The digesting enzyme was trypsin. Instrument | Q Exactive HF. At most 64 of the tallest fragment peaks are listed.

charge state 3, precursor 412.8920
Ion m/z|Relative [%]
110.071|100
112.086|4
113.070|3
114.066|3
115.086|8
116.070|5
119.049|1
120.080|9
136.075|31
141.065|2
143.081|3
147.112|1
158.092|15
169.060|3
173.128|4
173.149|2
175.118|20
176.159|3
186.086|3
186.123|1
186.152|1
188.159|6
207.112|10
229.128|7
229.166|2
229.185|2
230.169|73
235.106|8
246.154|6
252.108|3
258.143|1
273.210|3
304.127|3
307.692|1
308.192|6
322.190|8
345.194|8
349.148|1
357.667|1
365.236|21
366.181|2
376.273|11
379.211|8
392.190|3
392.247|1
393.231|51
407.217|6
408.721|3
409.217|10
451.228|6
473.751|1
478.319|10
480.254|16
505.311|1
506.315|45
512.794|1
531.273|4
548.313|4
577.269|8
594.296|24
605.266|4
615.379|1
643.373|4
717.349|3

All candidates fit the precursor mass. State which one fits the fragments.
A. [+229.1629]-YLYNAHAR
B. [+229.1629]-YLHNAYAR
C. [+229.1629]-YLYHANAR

B; [+229.1629]-YLHNAYAR. How many b and y ions match? 5 for A, 11 for B and 5 for C.

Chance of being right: 99%
Fragment matches:
110.071 imm. H
112.086 imm. R-NH3
136.075 imm. Y
158.092 y1-NH3+
175.118 y1+
186.086 NA internal
207.112 AY-CO internal
229.128 y2-NH3+
230.169 whole tag
235.106 AY internal
246.154 y2+
252.108 HN internal
322.190 b3++
349.148 NAY internal
357.667 y6-NH3++
365.236 a1+
366.181 y6++
379.211 b4++
392.190 y3-NH3+
393.231 b1+
407.217 p-NH3+++
409.217 y3+
478.319 a2+
480.254 y4+
506.315 b2+
577.269 y5-NH3+
594.296 y5+
615.379 a3+
643.373 b3+